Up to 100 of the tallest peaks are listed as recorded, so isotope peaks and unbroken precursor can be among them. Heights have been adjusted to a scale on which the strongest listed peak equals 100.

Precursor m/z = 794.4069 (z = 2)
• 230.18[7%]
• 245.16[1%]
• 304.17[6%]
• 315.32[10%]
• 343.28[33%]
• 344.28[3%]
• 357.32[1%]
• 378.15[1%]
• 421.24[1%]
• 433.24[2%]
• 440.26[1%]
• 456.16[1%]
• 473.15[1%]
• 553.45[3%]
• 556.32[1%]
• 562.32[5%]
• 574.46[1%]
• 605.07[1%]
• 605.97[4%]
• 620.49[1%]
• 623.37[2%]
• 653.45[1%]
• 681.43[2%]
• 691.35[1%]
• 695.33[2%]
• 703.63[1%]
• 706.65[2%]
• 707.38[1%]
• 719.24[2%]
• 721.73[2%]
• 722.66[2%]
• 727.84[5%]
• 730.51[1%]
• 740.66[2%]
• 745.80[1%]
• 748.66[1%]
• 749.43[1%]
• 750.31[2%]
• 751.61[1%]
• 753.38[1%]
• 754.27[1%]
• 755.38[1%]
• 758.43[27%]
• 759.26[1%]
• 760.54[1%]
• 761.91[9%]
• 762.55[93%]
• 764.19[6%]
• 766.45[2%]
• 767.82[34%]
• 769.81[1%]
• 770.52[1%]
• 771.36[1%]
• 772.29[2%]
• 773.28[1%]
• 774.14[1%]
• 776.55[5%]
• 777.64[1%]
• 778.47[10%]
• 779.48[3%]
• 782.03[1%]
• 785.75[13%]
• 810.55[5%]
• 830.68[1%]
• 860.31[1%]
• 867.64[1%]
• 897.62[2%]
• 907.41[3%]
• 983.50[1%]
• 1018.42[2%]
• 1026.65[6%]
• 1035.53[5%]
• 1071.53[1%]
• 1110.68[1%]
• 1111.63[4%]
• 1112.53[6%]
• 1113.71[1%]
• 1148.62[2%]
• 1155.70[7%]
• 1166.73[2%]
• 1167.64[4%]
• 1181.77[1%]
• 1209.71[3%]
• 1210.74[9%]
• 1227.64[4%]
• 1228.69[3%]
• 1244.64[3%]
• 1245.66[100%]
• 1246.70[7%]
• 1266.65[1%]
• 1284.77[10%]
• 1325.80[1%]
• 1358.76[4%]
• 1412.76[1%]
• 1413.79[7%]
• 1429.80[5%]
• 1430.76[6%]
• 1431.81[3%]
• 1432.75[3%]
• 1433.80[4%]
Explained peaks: 304.17 = y2, 433.24 = y3, 562.32 = y4, 778.47 = y6, 907.41 = y7, 1035.53 = y8, 1245.66 = y10, 343.28 = b1, 553.45 = b3, 681.43 = b4, 810.55 = b5, 1026.65 = b7, 1155.70 = b8, 1284.77 = b9, 1413.79 = b10, 1227.64 = y10-H2O, 315.32 = a1, 785.75 = parent-H2O²⁺, 779.48 = y6 M+1, 1246.70 = y10 M+1
Peptide: [TMT6plex]-LPLQESEEEER (confidence 99%)
Mods: a TMT 6/10/11-plex tag on the N-terminus; Elemental formula: C64[13C]4H111N16[15N]O26; Calculated monoisotopic mass: 1586.7991 Da; Explained intensity: 43%; Bond coverage: 8 of 10; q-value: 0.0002; Residues whose order the peaks leave open: P2-L3, S6-E7

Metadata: The specimen is from Homo sapiens. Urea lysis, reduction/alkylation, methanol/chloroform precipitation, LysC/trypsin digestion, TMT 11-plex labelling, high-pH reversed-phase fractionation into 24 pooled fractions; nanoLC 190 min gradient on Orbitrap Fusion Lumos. Recorded for this sample: run type: fraction series; strain: Jurkat; material: cells; health: T-cell acute lymphoblastic leukemia cell line; time: 4 hours; tmt channels: vehicle (DMSO) x3, ALV1 1 µM, ALV2 1 µM; fraction: 18. The protease used was trypsin. MS/MS on Orbitrap Fusion Lumos, fragmentation by CID. Low-resolution MS/MS; allow 0.5 m/z on fragment masses.